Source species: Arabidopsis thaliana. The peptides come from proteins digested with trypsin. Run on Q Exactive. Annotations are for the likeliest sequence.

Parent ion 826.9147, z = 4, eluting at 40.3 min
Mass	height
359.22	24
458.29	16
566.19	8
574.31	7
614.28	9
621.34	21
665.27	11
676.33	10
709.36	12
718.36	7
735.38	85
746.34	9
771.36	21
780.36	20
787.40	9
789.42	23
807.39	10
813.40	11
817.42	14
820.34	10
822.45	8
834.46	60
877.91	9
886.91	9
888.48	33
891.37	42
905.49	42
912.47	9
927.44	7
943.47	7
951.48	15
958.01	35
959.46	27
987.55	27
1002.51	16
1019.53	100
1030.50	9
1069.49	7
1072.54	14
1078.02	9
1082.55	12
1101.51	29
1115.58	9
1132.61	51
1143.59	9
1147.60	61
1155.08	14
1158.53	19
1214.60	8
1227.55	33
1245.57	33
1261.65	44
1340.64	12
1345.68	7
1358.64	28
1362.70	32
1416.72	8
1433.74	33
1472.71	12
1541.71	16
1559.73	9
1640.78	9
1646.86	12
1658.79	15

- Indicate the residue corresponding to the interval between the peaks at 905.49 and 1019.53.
  The gap is 114.04, which matches asparagine (N), residue mass 114.04.

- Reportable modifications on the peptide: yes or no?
  None to report.

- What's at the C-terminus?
  Residue: arginine (R).

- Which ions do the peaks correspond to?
  y5	621.34
y6	735.38
y7	834.46
y8	905.49
y9	1019.53
y10	1132.61
y11	1261.65
y12	1362.70
y13	1433.74
y16	1646.86
b7	820.34
b8	891.37
b10	1101.51
b11	1158.53
b12	1245.57
b13	1358.64
b14	1472.71
b15	1559.73
b15²⁺	780.36
b16	1658.79
b18²⁺	886.91
y6-NH3	718.36
y7-NH3	817.42
y9-NH3	1002.51
y10-NH3	1115.58
y12-NH3	1345.68
y13-NH3	1416.72
b6-H2O	665.27
b12-H2O	1227.55
b12-H2O²⁺	614.28
b13-H2O	1340.64
b15-H2O	1541.71
b15-H2O²⁺	771.36
b16-H2O	1640.78
b18-H2O²⁺	877.91
b19-H2O²⁺	927.44
b22-H2O²⁺	1078.02

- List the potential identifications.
  SAEYMTHAPLGSLNSVGGVATEINAVNYVSPR
Probability correct: 99%

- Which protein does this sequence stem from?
  Photosystem II CP43 reaction center protein (psbC, P56778), residues 392 to 423.

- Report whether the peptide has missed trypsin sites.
  It has none.

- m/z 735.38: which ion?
  The m/z 735.38 peak is y6, meaning the last 6 residues (NYVSPR), charge 1+.

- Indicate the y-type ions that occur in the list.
  y5, y6, y7, y8, y9, y10, y11, y12, y13 and y16.